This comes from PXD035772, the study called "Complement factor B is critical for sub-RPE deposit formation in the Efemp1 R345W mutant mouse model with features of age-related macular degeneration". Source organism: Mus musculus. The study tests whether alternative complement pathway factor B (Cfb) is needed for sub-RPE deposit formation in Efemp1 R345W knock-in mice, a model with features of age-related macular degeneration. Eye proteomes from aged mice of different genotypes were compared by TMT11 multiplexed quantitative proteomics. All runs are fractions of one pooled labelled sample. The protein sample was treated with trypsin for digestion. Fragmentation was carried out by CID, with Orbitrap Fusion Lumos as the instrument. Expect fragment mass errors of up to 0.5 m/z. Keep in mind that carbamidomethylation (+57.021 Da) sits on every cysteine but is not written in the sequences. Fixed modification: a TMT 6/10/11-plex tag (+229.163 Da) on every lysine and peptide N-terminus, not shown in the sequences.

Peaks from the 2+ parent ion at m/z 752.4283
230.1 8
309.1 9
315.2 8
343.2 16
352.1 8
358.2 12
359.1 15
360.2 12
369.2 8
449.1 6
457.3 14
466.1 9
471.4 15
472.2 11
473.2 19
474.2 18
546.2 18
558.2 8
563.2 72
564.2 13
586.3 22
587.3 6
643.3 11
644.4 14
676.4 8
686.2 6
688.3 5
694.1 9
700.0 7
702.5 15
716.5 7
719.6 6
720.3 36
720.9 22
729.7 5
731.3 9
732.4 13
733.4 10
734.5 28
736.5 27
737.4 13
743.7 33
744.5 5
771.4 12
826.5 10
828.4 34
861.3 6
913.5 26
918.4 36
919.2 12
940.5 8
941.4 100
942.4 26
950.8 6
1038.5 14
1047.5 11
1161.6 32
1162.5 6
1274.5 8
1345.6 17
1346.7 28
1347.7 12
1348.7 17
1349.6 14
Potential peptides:
- LNEGQGLPPPPR - 99%
Molecular formula: C64[13C]4H111N18[15N]O19 | Bond coverage: 9 of 11 | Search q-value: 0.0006 | Measured neutral mass: 1502.842 Da | Residues the ladder does not order: P10-R12
Explained peaks: 941.4 -> b7+, 563.2 -> y5+, 918.4 -> y9+, 828.4 -> b6+, 743.7 -> p-H2O++, 1161.6 -> y11+, 942.4 -> b7+ isotope, 913.5 -> a7+, 586.3 -> b3+, 546.2 -> y5-NH3+, 343.2 -> b1+, 457.3 -> b2+, 1038.5 -> b8+, 564.2 -> y5+ isotope, 771.4 -> b5+, 919.2 -> y9+ isotope, 1047.5 -> y10+, 643.3 -> b4+, 733.4 -> y7+, 466.1 -> y4+, 558.2 -> a3+, 352.1 -> y3-NH3+, 676.4 -> y6+, 369.2 -> y3+, 315.2 -> a1+, 716.5 -> y7-NH3+, 1162.5 -> y11+ isotope, 861.3 -> y8+, 449.1 -> y4-NH3+, 587.3 -> b3+ isotope